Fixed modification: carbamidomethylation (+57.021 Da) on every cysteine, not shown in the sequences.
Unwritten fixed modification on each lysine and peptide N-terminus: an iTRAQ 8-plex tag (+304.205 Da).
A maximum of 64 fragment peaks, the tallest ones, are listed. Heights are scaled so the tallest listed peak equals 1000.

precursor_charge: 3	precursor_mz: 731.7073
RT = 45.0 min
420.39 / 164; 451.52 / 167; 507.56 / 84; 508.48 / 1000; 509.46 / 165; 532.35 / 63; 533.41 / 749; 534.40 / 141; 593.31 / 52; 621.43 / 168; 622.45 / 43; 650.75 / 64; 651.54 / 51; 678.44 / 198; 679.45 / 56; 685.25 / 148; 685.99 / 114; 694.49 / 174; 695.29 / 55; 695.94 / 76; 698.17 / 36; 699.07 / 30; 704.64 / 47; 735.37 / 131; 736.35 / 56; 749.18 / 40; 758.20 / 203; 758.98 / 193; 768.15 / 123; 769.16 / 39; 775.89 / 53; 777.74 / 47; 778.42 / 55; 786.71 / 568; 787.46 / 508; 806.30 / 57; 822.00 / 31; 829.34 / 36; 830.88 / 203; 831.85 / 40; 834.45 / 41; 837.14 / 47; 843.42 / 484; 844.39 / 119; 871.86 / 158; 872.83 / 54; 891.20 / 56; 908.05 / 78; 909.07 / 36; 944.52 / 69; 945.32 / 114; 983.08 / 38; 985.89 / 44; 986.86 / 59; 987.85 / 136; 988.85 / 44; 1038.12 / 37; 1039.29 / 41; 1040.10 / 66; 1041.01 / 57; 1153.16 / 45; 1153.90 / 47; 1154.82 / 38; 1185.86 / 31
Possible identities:
1) DIPNM(+15.99)FM(+15.99)DSAGGLGK - 0.99
Modifications: oxidation on M5 and oxidation on M7
Chemical formula: C80[13C]14H153N23[15N]2O30S2
Calculated mass: 2192.1067 Da
Precursor error: -3.0 ppm
Backbone bonds with an ion: 8 of 14
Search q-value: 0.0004
Protein match: Erlin-2 (Erlin2, B5DEH2)
Precursor neutral mass: 2192.100 Da
Assigned peaks:
420.39 / 164 (b1); 451.52 / 167 (y1); 507.56 / 84 (unassigned); 508.48 / 1000 (y2); 509.46 / 165 (y2 M+1); 532.35 / 63 (unassigned); 533.41 / 749 (b2); 534.40 / 141 (b2 M+1); 593.31 / 52 (unassigned); 621.43 / 168 (y3); 622.45 / 43 (y3 M+1); 650.75 / 64 (unassigned); 651.54 / 51 (unassigned); 678.44 / 198 (y4); 679.45 / 56 (y4 M+1); 685.25 / 148 (unassigned); 685.99 / 114 (unassigned); 694.49 / 174 (b9 2+); 695.29 / 55 (unassigned); 695.94 / 76 (unassigned); 698.17 / 36 (unassigned); 699.07 / 30 (unassigned); 704.64 / 47 (unassigned); 735.37 / 131 (y5); 736.35 / 56 (y5 M+1); 749.18 / 40 (unassigned); 758.20 / 203 (unassigned); 758.98 / 193 (unassigned); 768.15 / 123 (unassigned); 769.16 / 39 (unassigned); 775.89 / 53 (unassigned); 777.74 / 47 (unassigned); 778.42 / 55 (unassigned); 786.71 / 568 (b12 2+); 787.46 / 508 (unassigned); 806.30 / 57 (unassigned); 822.00 / 31 (unassigned); 829.34 / 36 (unassigned); 830.88 / 203 (y13 2+); 831.85 / 40 (unassigned); 834.45 / 41 (unassigned); 837.14 / 47 (unassigned); 843.42 / 484 (b13 2+); 844.39 / 119 (unassigned); 871.86 / 158 (b14 2+); 872.83 / 54 (unassigned); 891.20 / 56 (unassigned); 908.05 / 78 (unassigned); 909.07 / 36 (unassigned); 944.52 / 69 (unassigned); 945.32 / 114 (unassigned); 983.08 / 38 (unassigned); 985.89 / 44 (unassigned); 986.86 / 59 (unassigned); 987.85 / 136 (unassigned); 988.85 / 44 (unassigned); 1038.12 / 37 (unassigned); 1039.29 / 41 (unassigned); 1040.10 / 66 (unassigned); 1041.01 / 57 (unassigned); 1153.16 / 45 (unassigned); 1153.90 / 47 (unassigned); 1154.82 / 38 (unassigned); 1185.86 / 31 (unassigned)

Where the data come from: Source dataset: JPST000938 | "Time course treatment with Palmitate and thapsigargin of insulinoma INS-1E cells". Sampled organism(s): Rattus rattus. Cleavage enzyme: trypsin. Fragment spectra were generated by CID and measured on LTQ Orbitrap Velos. Fragment m/z values are accurate only to about 0.5.